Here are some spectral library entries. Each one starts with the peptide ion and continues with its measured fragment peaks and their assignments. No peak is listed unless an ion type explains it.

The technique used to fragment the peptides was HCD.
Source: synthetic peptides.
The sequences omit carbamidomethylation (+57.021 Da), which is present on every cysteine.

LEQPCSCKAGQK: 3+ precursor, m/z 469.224
m/z 129.066 y 37 assignment int. AG
m/z 129.102 y 50 assignment y1-18
m/z 130.086 y 21 assignment y1-17
m/z 133.043 y 20 assignment imm(C(cam))
m/z 147.113 y 27 assignment y1
m/z 215.139 y 100 assignment a2
m/z 220.075 y 6 assignment int. CS-28
m/z 243.134 y 41 assignment b2
m/z 248.070 y 11 assignment int. CS
m/z 257.161 y 8 assignment y2-18
m/z 258.145 y 11 assignment y2-17
m/z 275.171 y 5 assignment y2
m/z 289.132 y 12 assignment int. CK
m/z 315.168 y 6 assignment y3-17
m/z 332.193 y 26 assignment y3
m/z 345.123 y 6 assignment int. PCS
m/z 371.192 y 6 assignment b3
m/z 376.165 y 6 assignment int. SCK
m/z 386.204 y 7 assignment y4-17
m/z 389.702 y 7 assignment y7^2+
m/z 390.092 y 4 assignment int. CSC-18
m/z 403.230 y 43 assignment y4
m/z 408.102 y 6 assignment int. CSC
m/z 447.202 y 8 assignment int. SCKA
m/z 461.201 y 7 assignment y8-17^2+
m/z 505.155 y 7 assignment int. PCSC
m/z 514.302 y 5 assignment y5-17
m/z 518.240 y 83 assignment y9^2+
m/z 531.326 y 20 assignment y5
m/z 536.193 y 6 assignment int. CSCK
m/z 573.263 y 40 assignment y10-18^2+
m/z 573.759 y 46 assignment y10-17^2+
m/z 633.248 y 13 assignment int. PCSCK
m/z 674.331 y 7 assignment y6-17
m/z 691.357 y 22 assignment y6
m/z 704.287 y 8 assignment int. PCSCKA
m/z 760.379 y 5 assignment y7-18
m/z 761.361 y 8 assignment y7-17
m/z 778.388 y 55 assignment y7
m/z 920.416 y 5 assignment y8-18
m/z 921.395 y 12 assignment y8-17
m/z 938.418 y 47 assignment y8
m/z 1035.472 y 40 assignment y9
Assignment confidence: 99%

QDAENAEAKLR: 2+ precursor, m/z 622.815
m/z 175.119 y 1 assignment y1
m/z 244.093 y 2 assignment b2
m/z 315.130 y 1 assignment b3
m/z 444.173 y 1 assignment b4
m/z 487.338 y 1 assignment y4
m/z 501.273 y 6 assignment y9^2+
m/z 558.785 y 1 assignment y10^2+
m/z 613.811 y 51 assignment p-18^2+
m/z 614.305 y 100 assignment p-17^2+
m/z 616.378 y 2 assignment y5
m/z 687.416 y 1 assignment y6
m/z 801.456 y 2 assignment y7
m/z 930.503 y 1 assignment y8
m/z 1001.541 y 2 assignment y9
Assignment confidence: 99%

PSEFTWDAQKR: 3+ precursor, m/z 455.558
m/z 120.080 y 4 assignment imm(F)
m/z 157.097 y 8 assignment a2
m/z 159.092 y 10 assignment imm(W)
m/z 167.081 y 3 assignment b2-18
m/z 175.117 y 4 assignment y1
m/z 185.091 y 8 assignment b2
m/z 251.658 y 15 assignment y4^2+
m/z 296.123 y 3 assignment b3-18
m/z 303.213 y 3 assignment y2
m/z 309.171 y 5 assignment y5^2+
m/z 314.133 y 5 assignment b3
m/z 402.212 y 7 assignment y6^2+
m/z 431.271 y 6 assignment y3
m/z 449.550 y 30 assignment p-18^3+
m/z 452.736 y 9 assignment y7^2+
m/z 461.203 y 4 assignment b4
m/z 502.312 y 14 assignment y4
m/z 526.270 y 21 assignment y8^2+
m/z 544.247 y 8 assignment b5-18
m/z 562.247 y 11 assignment b5
m/z 581.784 y 8 assignment y9-18^2+
m/z 590.791 y 40 assignment y9^2+
m/z 617.337 y 19 assignment y5
m/z 625.301 y 7 assignment y10-18^2+
m/z 634.307 y 100 assignment y10^2+
m/z 803.412 y 5 assignment y6
m/z 863.362 y 6 assignment b7
m/z 904.468 y 4 assignment y7
Assignment confidence: 99%

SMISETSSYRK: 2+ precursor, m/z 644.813
m/z 129.102 y 19 assignment y1-18
m/z 147.112 y 9 assignment y1
m/z 191.086 y 24 assignment a2
m/z 219.080 y 69 assignment b2
m/z 303.215 y 5 assignment y2
m/z 332.163 y 25 assignment b3
m/z 401.189 y 4 assignment b4-18
m/z 419.197 y 12 assignment b4
m/z 466.282 y 5 assignment y3
m/z 479.235 y 30 assignment y8^2+
m/z 526.776 y 6 assignment y9-18^2+
m/z 530.233 y 11 assignment b5-18
m/z 535.778 y 92 assignment y9^2+
m/z 553.311 y 12 assignment y4
m/z 562.764 y 4 assignment b10-18^2+
m/z 571.769 y 7 assignment b10^2+
m/z 601.295 y 18 assignment y10^2+
m/z 631.276 y 6 assignment b6-18
m/z 635.813 y 100 assignment p-18^2+
m/z 640.343 y 32 assignment y5
m/z 741.392 y 45 assignment y6
m/z 852.409 y 5 assignment y7-18
m/z 870.428 y 26 assignment y7
m/z 940.433 y 3 assignment y8-17
m/z 957.463 y 91 assignment y8
m/z 1070.553 y 32 assignment y9
m/z 1142.521 y 10 assignment b10
Assignment confidence: 99%